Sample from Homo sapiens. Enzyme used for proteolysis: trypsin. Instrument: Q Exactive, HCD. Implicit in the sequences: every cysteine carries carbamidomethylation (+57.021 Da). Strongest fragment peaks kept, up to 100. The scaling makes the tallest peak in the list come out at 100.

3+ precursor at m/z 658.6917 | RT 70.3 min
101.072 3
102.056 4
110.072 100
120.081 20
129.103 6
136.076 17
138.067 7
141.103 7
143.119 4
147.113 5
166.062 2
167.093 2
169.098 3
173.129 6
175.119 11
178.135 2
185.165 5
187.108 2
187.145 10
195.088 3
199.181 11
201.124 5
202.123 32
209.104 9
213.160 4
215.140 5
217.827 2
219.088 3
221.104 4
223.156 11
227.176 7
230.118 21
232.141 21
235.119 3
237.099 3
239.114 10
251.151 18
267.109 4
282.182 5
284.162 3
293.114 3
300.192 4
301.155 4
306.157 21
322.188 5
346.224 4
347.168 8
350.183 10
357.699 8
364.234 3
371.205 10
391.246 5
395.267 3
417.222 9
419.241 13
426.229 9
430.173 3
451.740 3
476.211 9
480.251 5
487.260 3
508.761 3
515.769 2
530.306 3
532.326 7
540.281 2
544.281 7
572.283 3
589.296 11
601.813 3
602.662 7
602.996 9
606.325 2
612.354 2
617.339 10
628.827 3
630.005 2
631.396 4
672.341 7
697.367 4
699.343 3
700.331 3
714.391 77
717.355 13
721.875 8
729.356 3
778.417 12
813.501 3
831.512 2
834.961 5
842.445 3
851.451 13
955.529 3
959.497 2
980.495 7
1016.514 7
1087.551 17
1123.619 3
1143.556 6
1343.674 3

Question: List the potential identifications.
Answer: PAHLIVSLYEHPSINQR
Match confidence: 0.99
Lower-ranked matches: nothing close

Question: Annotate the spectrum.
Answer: 175.119 is y1; 417.222 is y3; 530.306 is y4; 617.339 is y5; 714.391 is y6; 357.699 is y6(2+); 851.451 is y7; 426.229 is y7(2+); 980.495 is y8; 1143.556 is y9; 572.283 is y9(2+); 628.827 is y10(2+); 1343.674 is y11; 672.341 is y11(2+); 721.875 is y12(2+); 778.417 is y13(2+); 834.961 is y14(2+); 602.662 is y15(3+); 169.098 is b2; 306.157 is b3; 419.241 is b4; 532.326 is b5; 631.396 is b6; 831.512 is b8; 1123.619 is b10; 697.367 is y6-NH3; 813.501 is b8-H2O; 141.103 is a2; 391.246 is a4; 173.129 is int(SL-CO); 185.165 is int(IV-CO); 187.108 is int(VS); 199.181 is int(LI-CO); 201.124 is int(SL); 209.104 is int(AH); 213.160 is int(IV); 223.156 is int(HL-CO); 227.176 is int(LI); 235.119 is int(HP); 239.114 is int(EH-CO); 251.151 is int(HL); 267.109 is int(EH); 282.182 is int(IVS-H2O); 293.114 is int(YE); 300.192 is int(IVS); 322.188 is int(AHL); 364.234 is int(HLI); 430.173 is int(YEH); 540.281 is int(PSINQ); 101.072 is imm. Q; 102.056 is imm. E; 110.072 is imm. H; 136.076 is imm. Y; 602.996 is y15(3+) isotope